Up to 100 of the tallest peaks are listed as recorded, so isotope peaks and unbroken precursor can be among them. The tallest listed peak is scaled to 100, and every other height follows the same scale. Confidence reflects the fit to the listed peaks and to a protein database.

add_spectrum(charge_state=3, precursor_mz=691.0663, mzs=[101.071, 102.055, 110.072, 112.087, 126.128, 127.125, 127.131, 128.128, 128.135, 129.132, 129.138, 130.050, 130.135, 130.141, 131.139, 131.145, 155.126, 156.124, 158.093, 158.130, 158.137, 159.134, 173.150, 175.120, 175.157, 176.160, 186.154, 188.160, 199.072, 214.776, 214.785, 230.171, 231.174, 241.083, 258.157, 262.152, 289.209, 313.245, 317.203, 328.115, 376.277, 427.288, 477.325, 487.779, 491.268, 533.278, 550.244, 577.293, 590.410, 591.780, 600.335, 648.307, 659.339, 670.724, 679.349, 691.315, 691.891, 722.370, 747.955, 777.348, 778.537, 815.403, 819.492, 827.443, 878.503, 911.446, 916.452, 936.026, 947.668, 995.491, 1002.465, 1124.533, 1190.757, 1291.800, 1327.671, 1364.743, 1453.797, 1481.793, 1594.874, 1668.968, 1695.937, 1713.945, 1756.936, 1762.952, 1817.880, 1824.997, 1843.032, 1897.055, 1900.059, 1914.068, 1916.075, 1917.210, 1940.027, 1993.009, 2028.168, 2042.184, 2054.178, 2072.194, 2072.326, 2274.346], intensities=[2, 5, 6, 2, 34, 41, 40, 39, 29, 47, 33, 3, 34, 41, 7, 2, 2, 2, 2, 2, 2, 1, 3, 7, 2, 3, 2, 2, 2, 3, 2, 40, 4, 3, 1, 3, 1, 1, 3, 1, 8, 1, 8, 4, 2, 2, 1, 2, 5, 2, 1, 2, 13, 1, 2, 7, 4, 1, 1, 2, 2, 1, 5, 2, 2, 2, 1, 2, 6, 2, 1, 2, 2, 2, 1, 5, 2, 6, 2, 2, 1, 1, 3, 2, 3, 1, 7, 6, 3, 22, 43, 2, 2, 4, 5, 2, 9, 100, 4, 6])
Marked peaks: 376.277 y1, 477.325 y2, 590.410 y3, 947.668 y4, 1190.757 y6, 1291.800 y7, 317.203 b1, 491.268 b3, 679.349 b5, 995.491 b8, 1124.533 b9, 1481.793 b10, 1594.874 b11, 1695.937 b12, 289.209 a1, 1453.797 a10, 102.055 imm(E), 230.171 cleaved tag, 126.128 reporter ion, 127.125 reporter ion, 127.131 reporter ion, 128.128 reporter ion, 128.135 reporter ion, 129.132 reporter ion, 129.138 reporter ion, 130.135 reporter ion, 130.141 reporter ion, 131.139 reporter ion, 131.145 reporter ion, 231.174 cleaved tag M+1
Candidate sequences:
1. (tmt)-SSSSTTTNEK(tmt)ITK(tmt): highly likely, 90%
Elemental formula: C79[13C]12H158N19[15N]3O31
Monoisotopic mass: 2070.1777 Da
Precursor mass error: -0.3 ppm
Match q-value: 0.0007
Protein match: AT-rich interactive domain-containing protein 1A (ARID1A, O14497)
Observed mass: 2070.177 Da
Stretches of unproven order: S4-T5

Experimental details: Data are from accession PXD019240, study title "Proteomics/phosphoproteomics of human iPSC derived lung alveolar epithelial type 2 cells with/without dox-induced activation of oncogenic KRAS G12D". Biological source: Homo sapiens. Experimental condition: strain: iPSC line with NKX2-1 GFP and SFTPC tdTomato reporters; material: iPSC-derived alveolar epithelial type 2 cells; genotype: doxycycline-inducible KRAS G12D in AAVS1; extract: whole proteome; tmt mix: doxycycline vs vehicle. Digestion was done with trypsin. What were the spectra measured on? Q Exactive HF-X. Fragments with a clear isotope pattern were recalculated as singly charged ions.